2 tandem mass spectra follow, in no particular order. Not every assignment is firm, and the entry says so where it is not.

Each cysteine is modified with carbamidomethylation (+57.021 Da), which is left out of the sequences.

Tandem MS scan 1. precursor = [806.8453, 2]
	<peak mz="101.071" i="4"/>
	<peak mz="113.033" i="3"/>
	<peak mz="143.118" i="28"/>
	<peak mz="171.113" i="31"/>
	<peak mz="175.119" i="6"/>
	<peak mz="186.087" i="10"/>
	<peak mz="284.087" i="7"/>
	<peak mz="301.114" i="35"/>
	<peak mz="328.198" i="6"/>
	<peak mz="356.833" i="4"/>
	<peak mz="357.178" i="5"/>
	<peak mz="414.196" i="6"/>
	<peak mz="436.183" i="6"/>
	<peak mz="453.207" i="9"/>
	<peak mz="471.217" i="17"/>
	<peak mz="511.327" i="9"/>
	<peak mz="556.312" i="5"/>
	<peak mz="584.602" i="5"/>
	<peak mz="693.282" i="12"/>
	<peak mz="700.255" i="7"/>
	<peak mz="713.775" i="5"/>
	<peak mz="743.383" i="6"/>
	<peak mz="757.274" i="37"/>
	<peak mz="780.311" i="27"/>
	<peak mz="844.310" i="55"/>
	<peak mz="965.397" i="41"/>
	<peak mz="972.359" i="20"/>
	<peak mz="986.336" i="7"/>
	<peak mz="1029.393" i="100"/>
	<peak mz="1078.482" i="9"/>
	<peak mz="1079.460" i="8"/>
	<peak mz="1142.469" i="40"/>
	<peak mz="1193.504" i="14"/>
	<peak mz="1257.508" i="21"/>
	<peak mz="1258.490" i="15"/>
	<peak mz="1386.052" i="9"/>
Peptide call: AVGQDLGQSGSCMM(ox)R
ID confidence: about even
Other possibilities: AVGQDLGQSGSCM(ox)MR, about even
The doubt is over which residue is modified.
Fragment assignments (top candidate):
| m/z | ion |
|---|---|
| 101.07 | immonium Q |
| 143.12 | a2 |
| 171.11 | b2 |
| 175.12 | y1 |
| 186.09 | int(GQ) |
| 301.11 | int(GQD) |
| 357.18 | int(QDL) |
| 414.20 | int(GQDL) |
| 453.21 | b5-H2O |
| 471.22 | b5 |
| 693.28 | y12++ |
| 700.26 | y5 |
| 757.27 | y6 |
| 780.31 | y7-CH4SO |
| 844.31 | y7 |
| 965.40 | y9-CH4SO |
| 972.36 | y8 |
| 1029.39 | y9 |
| 1078.48 | y10-CH4SO |
| 1142.47 | y10 |
| 1193.50 | y11-CH4SO |
| 1257.51 | y11 |

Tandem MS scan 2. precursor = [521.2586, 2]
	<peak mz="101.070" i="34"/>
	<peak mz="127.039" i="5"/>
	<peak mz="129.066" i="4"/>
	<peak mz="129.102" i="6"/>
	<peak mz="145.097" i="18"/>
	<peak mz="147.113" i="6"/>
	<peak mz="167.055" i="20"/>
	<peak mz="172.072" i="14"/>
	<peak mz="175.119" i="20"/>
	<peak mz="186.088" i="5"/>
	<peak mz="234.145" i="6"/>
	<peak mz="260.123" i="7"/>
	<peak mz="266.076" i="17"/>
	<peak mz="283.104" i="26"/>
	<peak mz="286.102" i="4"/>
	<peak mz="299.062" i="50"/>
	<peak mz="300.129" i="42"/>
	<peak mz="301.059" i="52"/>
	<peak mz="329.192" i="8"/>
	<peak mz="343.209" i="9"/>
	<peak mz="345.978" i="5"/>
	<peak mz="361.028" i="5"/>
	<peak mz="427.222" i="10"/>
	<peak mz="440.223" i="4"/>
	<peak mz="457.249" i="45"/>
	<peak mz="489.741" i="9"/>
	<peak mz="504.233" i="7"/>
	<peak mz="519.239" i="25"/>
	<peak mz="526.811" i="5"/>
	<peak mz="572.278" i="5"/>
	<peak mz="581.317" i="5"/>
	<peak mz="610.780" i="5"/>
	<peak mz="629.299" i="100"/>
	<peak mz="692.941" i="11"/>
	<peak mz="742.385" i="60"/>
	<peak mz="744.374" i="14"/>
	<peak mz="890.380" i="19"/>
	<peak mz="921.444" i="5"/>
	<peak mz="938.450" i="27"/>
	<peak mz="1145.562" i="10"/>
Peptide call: NGQIGDQGPR
ID confidence: almost certain
Calculated monoisotopic mass: 1040.4999 Da
Share of listed intensity explained: 50%
Backbone bonds with an ion: 7 of 9
Order taken from the database: N1-G2, G8-P9
Fragment assignments:
| m/z | ion |
|---|---|
| 101.07 | immonium Q |
| 172.07 | b2 |
| 175.12 | y1 |
| 186.09 | int(GQ) |
| 283.10 | b3-NH3 |
| 300.13 | b3 |
| 329.19 | y3 |
| 440.22 | y4-NH3 |
| 457.25 | y4 |
| 572.28 | y5 |
| 629.30 | y6 |
| 742.39 | y7 |

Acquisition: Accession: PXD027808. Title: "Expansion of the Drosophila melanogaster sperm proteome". The origin of the sample is Drosophila melanogaster. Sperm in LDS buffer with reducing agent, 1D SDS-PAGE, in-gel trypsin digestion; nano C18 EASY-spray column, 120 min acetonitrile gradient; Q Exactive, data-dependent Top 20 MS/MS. Conditions of this sample: strain: w1118; material: sperm from seminal vesicles; time: 7 days old; medium: cornmeal medium. Protease used: trypsin. Which instrument? Q Exactive.